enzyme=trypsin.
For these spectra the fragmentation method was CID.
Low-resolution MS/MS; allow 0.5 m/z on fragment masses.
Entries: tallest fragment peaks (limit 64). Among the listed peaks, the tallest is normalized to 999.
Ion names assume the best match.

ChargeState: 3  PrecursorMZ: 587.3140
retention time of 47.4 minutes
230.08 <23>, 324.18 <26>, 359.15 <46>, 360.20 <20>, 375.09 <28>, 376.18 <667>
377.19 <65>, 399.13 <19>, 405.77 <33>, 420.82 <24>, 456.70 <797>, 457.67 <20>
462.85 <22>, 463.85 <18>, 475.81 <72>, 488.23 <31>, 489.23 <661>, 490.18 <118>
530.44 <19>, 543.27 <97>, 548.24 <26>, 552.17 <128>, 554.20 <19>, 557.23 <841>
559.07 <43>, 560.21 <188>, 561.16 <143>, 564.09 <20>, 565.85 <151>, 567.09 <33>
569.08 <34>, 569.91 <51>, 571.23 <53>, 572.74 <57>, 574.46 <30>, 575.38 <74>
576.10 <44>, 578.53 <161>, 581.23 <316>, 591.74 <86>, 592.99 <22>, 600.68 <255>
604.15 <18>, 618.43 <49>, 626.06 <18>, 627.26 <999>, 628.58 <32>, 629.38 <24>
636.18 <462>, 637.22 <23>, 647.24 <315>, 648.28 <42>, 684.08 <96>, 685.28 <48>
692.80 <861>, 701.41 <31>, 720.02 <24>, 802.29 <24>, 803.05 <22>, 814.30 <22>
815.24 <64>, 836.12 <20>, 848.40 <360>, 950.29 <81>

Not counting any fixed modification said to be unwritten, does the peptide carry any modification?
Yes, it bears a TMT 6/10/11-plex tag on the N-terminus and a TMT 6/10/11-plex tag on K11.

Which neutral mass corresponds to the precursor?
1758.920 Da, the result of (m/z minus 1.00728) times 3.

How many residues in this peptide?
11 residues in total.

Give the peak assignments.
359.15 (y1-NH3), 376.18 (y1), 377.19 (y1 M+1), 405.77 (y5++), 462.85 (y6++), 489.23 (y2), 490.18 (y2 M+1), 543.27 (y3-NH3), 557.23 (b7++), 560.21 (y3), 581.23 (prec-H2O+++), 591.74 (b8-H2O++), 600.68 (b8++), 627.26 (b9-H2O++), 636.18 (b9++), 647.24 (y4), 648.28 (y4 M+1), 692.80 (b10++), 950.29 (b6)

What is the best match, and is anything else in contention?
[TMT6plex]-AYEDQNYSALK[TMT6plex]
Est. probability: 0.99

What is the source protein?
Calpain-5 (Capn5, O08688), residues 7 to 17.

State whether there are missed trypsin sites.
No site was missed.

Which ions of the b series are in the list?
b6, b7, b8, b9 and b10.

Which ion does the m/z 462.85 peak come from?
The peak at m/z 462.85 is y6++: the last 6 residues (NYSALK), charge 2+.